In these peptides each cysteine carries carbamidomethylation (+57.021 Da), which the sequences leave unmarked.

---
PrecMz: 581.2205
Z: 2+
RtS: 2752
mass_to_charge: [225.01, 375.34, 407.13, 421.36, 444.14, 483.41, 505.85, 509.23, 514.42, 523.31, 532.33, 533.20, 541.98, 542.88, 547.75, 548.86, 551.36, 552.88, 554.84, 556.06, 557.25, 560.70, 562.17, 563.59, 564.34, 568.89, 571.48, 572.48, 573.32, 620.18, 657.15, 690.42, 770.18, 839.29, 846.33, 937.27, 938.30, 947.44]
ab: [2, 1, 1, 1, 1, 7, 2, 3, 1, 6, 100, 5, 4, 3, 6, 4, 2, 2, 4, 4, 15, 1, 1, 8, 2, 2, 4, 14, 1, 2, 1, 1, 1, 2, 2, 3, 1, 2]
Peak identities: 541.98: y4, 937.27: y7, 620.18: b5, 444.14: y4-H3PO4, 839.29: y7-H3PO4, 407.13: b4-H3PO4, 532.33: precursor-H3PO4^2, 572.48: precursor-H2O^2, 938.30: y7+i
Likeliest peptide: SHS[+79.9663]LDS[+79.9663]LSR (prob. 70%); or SHS[+79.9663]LDSLS[+79.9663]R (prob. 20%); or S[+79.9663]HSLDS[+79.9663]LSR (prob. 5%)
The doubt is over which residue is modified.
From protein: Coiled-coil domain-containing protein 177 (Ccdc177, Q3UHB8) | Location: 229-237 | Organism: Mus musculus

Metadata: Sample: Mus musculus. Sample details: material: hippocampus; time: 9 months of age; extract: TiO2-enriched phosphopeptides. The peptides come from proteins digested with trypsin. Data were collected with CID fragmentation on LTQ Orbitrap Elite. Fragment m/z values are accurate only to about 0.5.